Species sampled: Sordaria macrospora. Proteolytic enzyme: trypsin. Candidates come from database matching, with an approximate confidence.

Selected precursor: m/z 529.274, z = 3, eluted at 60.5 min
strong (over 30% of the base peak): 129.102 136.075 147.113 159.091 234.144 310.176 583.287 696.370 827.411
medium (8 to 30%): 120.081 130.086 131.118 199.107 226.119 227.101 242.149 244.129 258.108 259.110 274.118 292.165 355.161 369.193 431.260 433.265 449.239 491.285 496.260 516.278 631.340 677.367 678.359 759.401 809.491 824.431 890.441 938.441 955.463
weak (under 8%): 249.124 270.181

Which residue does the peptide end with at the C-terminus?
That is lysine (K).

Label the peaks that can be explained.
{"y1 +K": 147.113, "y2 +Y": 310.176, "y3 +W": 496.260, "y4 +S": 583.287, "y5 +L": 696.370, "y6 +M": 827.411, "y7 +Q": 955.463, "b2 +YK": 292.165, "b5 +LPE": 631.340, "b6 +Q": 759.401, "b7 +M": 890.441, "y1-H2O": 129.102, "y1-NH3": 130.086, "y5-H2O": 678.359, "y7-NH3": 938.441, "internal PE-CO": 199.107, "internal PE": 227.101, "internal EQ": 258.108, "internal SW": 274.118, "internal PEQ": 355.161, "imm(Y)": 136.075, "imm(W)": 159.091}

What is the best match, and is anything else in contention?
YKLPEQMLSWYK
Confidence: secure

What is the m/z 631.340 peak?
m/z 631.340 is labelled b5, which refers to the first 5 residues (YKLPE), charge 1+.

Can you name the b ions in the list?
b2, b5, b6 and b7.

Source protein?
Farnesyl diphosphate synthase (SMACR_03244, A0A8S9A2J7), residues 28 to 39.